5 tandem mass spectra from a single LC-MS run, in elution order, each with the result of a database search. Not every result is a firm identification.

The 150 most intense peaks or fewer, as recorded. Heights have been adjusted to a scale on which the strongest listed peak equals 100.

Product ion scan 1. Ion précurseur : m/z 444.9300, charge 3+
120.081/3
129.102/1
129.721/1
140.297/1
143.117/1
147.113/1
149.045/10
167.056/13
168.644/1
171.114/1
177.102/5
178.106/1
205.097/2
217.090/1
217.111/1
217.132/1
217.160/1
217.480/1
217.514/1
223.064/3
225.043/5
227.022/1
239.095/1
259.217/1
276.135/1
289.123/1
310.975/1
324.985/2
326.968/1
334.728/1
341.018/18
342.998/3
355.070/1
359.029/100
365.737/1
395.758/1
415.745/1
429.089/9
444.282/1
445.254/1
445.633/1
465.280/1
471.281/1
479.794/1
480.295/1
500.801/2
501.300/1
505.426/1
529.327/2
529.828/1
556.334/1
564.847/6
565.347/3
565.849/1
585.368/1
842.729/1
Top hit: GFAVVEIRSRAK (90%)
Mods: none
Calculated mass: 1331.7674 Da
Share of listed intensity explained: 14%
Cleavages seen: 5 of 11
Source protein: HECT domain E3 ubiquitin protein ligase 4 (Hectd4, E9Q2E4)
Position in protein: 3589-3600
Neutral mass: 1331.768 Da
Assignments: [(147.113, "y1"), (365.737, "y6^2+"), (479.794, "y8^2+"), (529.327, "y9^2+"), (564.847, "y10^2+"), (205.097, "b2"), (276.135, "b3"), (129.102, "y1-H2O"), (471.281, "y8-NH3^2+"), (556.334, "y10-NH3^2+"), (177.102, "a2"), (120.081, "F immonium"), (178.106, "a2 13C"), (480.295, "y8^2+ 13C"), (529.828, "y9^2+ 13C"), (565.347, "y10^2+ 13C"), (565.849, "y10^2+ 13C2")]

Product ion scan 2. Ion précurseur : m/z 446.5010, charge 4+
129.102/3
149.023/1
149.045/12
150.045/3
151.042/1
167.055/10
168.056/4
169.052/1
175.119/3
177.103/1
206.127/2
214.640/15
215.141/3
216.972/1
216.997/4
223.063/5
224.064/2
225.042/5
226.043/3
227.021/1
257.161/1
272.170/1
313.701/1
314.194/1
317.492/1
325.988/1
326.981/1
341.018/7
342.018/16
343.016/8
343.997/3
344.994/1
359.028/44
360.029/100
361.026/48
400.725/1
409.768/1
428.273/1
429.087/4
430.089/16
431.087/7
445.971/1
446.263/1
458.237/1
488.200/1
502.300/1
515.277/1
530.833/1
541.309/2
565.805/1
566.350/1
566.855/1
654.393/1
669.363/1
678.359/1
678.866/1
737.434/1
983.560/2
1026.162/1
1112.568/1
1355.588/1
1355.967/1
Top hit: no reliable match
Neutral mass: 1781.975 Da

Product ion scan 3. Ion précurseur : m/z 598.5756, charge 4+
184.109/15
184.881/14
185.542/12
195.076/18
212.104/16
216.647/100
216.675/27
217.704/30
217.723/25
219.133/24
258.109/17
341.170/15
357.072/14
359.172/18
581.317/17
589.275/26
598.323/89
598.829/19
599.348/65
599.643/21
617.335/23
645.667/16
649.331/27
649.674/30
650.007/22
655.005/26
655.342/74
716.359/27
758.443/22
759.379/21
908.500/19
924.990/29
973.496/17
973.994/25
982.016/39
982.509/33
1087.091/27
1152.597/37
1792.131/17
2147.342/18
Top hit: NPFANVHLKPTVTNDRSAPLLS (60%)
Neutral mass: 2390.273 Da
Assignments: [(219.133, "y2"), (212.104, "b2"), (359.172, "b3"), (982.016, "b18^2+"), (655.005, "b18^3+"), (1087.091, "b20^2+"), (195.076, "b2-NH3"), (973.496, "b18-NH3^2+"), (184.109, "a2"), (973.994, "b18-NH3^2+ 13C"), (982.509, "b18^2+ 13C")]

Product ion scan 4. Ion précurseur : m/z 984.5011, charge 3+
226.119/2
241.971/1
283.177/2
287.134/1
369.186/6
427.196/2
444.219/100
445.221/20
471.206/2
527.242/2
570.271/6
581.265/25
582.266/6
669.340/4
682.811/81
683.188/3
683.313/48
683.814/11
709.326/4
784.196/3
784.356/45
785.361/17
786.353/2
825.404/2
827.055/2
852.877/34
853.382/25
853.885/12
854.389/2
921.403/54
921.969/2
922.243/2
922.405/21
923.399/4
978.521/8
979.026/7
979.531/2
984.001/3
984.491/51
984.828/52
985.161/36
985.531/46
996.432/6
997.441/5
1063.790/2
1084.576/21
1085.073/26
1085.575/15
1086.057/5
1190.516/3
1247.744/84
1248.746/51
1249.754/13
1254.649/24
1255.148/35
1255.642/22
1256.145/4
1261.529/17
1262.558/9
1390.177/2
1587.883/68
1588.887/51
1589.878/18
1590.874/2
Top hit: LVALLLARQPGDPGADPRDPDPGADPGDR (60%)
Neutral mass: 2950.481 Da
Assignments: [(444.219, "y4"), (784.356, "y8"), (996.432, "y10"), (682.811, "y13^2+"), (852.877, "y17^2+"), (1247.744, "b12"), (1587.883, "b16"), (978.521, "b19^2+"), (1084.576, "b21^2+"), (1254.649, "b25^2+"), (427.196, "y4-NH3"), (226.119, "int. QP"), (369.186, "int. DPR"), (581.265, "int. PRDPD"), (445.221, "y4 13C"), (582.266, "int. PRDPD 13C"), (683.313, "y13^2+ 13C"), (683.814, "y13^2+ 13C2"), (785.361, "y8 13C"), (853.382, "y17^2+ 13C"), (853.885, "y17^2+ 13C2"), (854.389, "y17^2+ 13C3"), (979.026, "b19^2+ 13C"), (979.531, "b19^2+ 13C2"), (997.441, "y10 13C"), (1085.073, "b21^2+ 13C"), (1085.575, "b21^2+ 13C2"), (1248.746, "b12 13C"), (1249.754, "b12 13C2"), (1255.148, "b25^2+ 13C"), (1255.642, "b25^2+ 13C2"), (1256.145, "b25^2+ 13C3"), (1588.887, "b16 13C"), (1589.878, "b16 13C2"), (1590.874, "b16 13C3")]

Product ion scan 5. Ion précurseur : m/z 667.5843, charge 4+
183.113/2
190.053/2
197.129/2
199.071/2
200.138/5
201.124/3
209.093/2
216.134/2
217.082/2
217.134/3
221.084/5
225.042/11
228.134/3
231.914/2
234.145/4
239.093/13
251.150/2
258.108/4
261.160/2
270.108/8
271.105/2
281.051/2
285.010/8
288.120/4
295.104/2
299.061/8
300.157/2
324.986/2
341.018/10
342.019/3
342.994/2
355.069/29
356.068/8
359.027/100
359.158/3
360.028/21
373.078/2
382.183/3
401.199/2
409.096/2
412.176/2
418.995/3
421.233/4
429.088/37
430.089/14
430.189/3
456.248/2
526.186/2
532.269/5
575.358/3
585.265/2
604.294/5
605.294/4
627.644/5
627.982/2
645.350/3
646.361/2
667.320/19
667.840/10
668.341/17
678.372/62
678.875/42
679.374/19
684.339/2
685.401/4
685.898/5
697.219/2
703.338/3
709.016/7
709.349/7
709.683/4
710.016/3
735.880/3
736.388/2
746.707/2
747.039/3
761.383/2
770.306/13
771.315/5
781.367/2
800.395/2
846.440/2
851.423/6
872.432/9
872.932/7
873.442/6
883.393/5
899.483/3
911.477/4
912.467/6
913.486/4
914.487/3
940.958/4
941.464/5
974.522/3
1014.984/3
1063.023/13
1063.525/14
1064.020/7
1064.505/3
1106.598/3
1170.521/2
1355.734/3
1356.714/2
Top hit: AADTAIPFHSADDPPRPAFDSLLSR (90%)
Mods: none
Calculated mass: 2666.3089 Da
Share of listed intensity explained: 36%
Cleavages seen: 9 of 24
Source protein: Transcriptional adapter 2-alpha (Tada2a, Q8CHV6)
Position in protein: 139-163
Neutral mass: 2666.308 Da
Assignments: [(575.358, "y5"), (1355.734, "y12"), (678.372, "y12^2+"), (735.880, "y13^2+"), (872.432, "y16^2+"), (940.958, "y17^2+"), (627.644, "y17^3+"), (1063.023, "y19^2+"), (709.016, "y19^3+"), (746.707, "y20^3+"), (258.108, "b3"), (359.158, "b4"), (430.189, "b5"), (412.176, "b5-H2O"), (1064.505, "b11-H2O"), (270.108, "int. ADT-H2O"), (288.120, "int. ADT"), (382.183, "int. PFH"), (401.199, "int. DTAI"), (684.339, "int. PRPAFD"), (627.982, "y17^3+ 13C"), (678.875, "y12^2+ 13C"), (679.374, "y12^2+ 13C2"), (709.349, "y19^3+ 13C"), (709.683, "y19^3+ 13C2"), (710.016, "y19^3+ 13C3"), (736.388, "y13^2+ 13C"), (747.039, "y20^3+ 13C"), (872.932, "y16^2+ 13C"), (873.442, "y16^2+ 13C2"), (941.464, "y17^2+ 13C"), (1063.525, "y19^2+ 13C"), (1064.020, "y19^2+ 13C2")]

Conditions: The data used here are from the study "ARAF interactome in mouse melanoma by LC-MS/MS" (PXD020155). Organism of origin: Mus musculus. Sample conditions: strain: NRAS-mutated mouse melanoma cells; material: cultured melanoma cells; medium: HAM F-12 with 10% fetal bovine serum; extract: anti-ARAF immunoprecipitation, on-bead tryptic digest. The proteins were cleaved with trypsin. Instrument: Q Exactive HF-X (fragmentation by HCD).